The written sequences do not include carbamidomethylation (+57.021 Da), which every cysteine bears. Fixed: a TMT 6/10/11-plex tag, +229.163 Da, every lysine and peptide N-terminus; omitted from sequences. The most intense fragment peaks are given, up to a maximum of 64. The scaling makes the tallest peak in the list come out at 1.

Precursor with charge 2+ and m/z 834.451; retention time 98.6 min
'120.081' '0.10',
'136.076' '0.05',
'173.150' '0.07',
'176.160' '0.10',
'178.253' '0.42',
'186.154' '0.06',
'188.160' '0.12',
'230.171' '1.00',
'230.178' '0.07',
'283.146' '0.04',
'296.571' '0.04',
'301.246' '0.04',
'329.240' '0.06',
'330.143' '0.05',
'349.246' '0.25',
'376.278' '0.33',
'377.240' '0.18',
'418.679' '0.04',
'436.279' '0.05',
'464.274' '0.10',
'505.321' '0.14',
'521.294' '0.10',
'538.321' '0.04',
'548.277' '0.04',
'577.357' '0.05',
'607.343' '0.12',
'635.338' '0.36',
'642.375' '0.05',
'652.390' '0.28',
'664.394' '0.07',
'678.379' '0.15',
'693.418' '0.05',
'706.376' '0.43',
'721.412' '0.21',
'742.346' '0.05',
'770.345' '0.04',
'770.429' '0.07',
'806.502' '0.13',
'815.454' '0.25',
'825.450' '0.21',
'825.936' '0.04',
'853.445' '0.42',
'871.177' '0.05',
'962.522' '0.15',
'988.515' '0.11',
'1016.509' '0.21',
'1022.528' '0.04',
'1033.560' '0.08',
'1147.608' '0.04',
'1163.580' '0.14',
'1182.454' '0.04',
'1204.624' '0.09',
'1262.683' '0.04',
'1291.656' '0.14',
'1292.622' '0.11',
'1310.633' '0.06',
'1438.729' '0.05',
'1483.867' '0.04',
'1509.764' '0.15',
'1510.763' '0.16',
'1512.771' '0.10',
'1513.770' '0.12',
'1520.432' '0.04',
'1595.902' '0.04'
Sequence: FSGNAFYFEK
Reliability: 99%
Monoisotopic mass: 1666.8761 Da | Explained intensity: 67% | Protein: lipoate--protein ligase (Dhaf_2894, B8FYJ4) | Neutral mass: 1666.887 Da | Stretches of unproven order: none
Marked peaks: 376.278 y(1), 505.321 y(2), 652.390 y(3), 815.454 y(4), 962.522 y(5), 1033.560 y(6), 1147.608 y(7), 1204.624 y(8), 1291.656 y(9), 377.240 b(1), 464.274 b(2), 521.294 b(3), 635.338 b(4), 706.376 b(5), 853.445 b(6), 1016.509 b(7), 1163.580 b(8), 1292.622 b(9), 349.246 a(1), 436.279 a(2), 607.343 a(4), 678.379 a(5), 988.515 a(7), 825.450 p-H2O++, 825.936 p-NH3++, 330.143 int SGNA, 120.081 imm. F, 136.076 imm. Y, 230.171 whole tag

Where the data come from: Taxon: Desulfitobacterium hafniense DCB-2. Enzymatic digestion was performed using trypsin. Recorded with HCD fragmentation (instrument: Orbitrap Fusion Lumos).